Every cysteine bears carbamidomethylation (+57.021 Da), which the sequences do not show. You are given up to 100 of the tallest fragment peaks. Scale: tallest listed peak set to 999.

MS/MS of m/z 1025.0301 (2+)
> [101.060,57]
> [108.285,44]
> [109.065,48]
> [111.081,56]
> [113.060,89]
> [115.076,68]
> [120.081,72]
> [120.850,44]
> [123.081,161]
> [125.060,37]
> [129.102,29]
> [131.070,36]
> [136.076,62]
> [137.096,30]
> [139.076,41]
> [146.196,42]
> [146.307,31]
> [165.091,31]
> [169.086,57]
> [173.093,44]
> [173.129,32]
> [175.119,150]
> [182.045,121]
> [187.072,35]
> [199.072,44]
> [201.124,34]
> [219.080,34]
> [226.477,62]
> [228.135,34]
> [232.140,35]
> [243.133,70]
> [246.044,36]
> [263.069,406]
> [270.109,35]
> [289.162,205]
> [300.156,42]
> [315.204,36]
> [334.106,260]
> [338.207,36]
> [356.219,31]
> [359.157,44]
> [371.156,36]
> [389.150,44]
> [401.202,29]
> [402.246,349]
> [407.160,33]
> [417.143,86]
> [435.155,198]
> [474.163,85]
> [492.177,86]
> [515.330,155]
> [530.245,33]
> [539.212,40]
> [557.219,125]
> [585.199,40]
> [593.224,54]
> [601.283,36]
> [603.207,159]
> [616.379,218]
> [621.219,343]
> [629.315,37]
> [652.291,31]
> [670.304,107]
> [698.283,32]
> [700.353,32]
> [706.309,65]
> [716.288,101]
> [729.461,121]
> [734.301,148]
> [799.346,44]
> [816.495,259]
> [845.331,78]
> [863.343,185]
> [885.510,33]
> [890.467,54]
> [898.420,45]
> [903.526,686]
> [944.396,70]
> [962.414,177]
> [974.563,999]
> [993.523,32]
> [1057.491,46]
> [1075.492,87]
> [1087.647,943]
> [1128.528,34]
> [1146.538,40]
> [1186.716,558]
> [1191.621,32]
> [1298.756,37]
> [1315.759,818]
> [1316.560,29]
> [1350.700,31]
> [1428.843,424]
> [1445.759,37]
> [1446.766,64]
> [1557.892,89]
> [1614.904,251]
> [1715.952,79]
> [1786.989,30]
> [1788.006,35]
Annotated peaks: y1 at 175.119, y2 at 289.162, y3 at 402.246, y4 at 515.330, y5 at 616.379, y6 at 729.461, y7 at 816.495, y8 at 903.526, y9 at 974.563, y10 at 1087.647, y11 at 1186.716, y12 at 1315.759, y13 at 1428.843, y14 at 1557.892, y15 at 1614.904, y16 at 1715.952, y17 at 1786.989, b2 at 263.069, b3 at 334.106, b4 at 435.155, b5 at 492.177, b6 at 621.219, b7 at 734.301, b8 at 863.343, b9 at 962.414, b10 at 1075.492, b11 at 1146.538, y8-H2O at 885.510, b2-CH4SO at 199.072, b3-CH4SO at 270.109, b4-CH4SO at 371.156, b4-H2O at 417.143, b5-H2O at 474.163, b6-CH4SO at 557.219, b6-H2O at 603.207, b7-CH4SO at 670.304, b7-H2O at 716.288, b8-CH4SO at 799.346, b8-H2O at 845.331, b9-CH4SO at 898.420, b9-H2O at 944.396, b10-H2O at 1057.491, b11-H2O at 1128.528, a4 at 407.160, a6 at 593.224, a7 at 706.309, int. AT at 173.093, int. SL-CO at 173.129, int. GE at 187.072, int. SL at 201.124, int. M(ox)A at 219.080, int. IN at 228.135, int. EI at 243.133, int. GEI at 300.156, int. ATGE at 359.157, int. TGEI at 401.202, y17 isotope at 1788.006
Proposed peptide: DM(ox)ATGEIEVLASSLTIINR (0.99)
Modifications: oxidation on M2
Chemical formula: C86H149N23O32S
Error: -0.2 ppm
Explained intensity: 83%
Bond coverage: 17 of 18
Observed mass: 2048.046 Da
Residues the ladder does not order: D1-M2

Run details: The protease used was trypsin. Which instrument and fragmentation? Orbitrap Exploris 480 and HCD.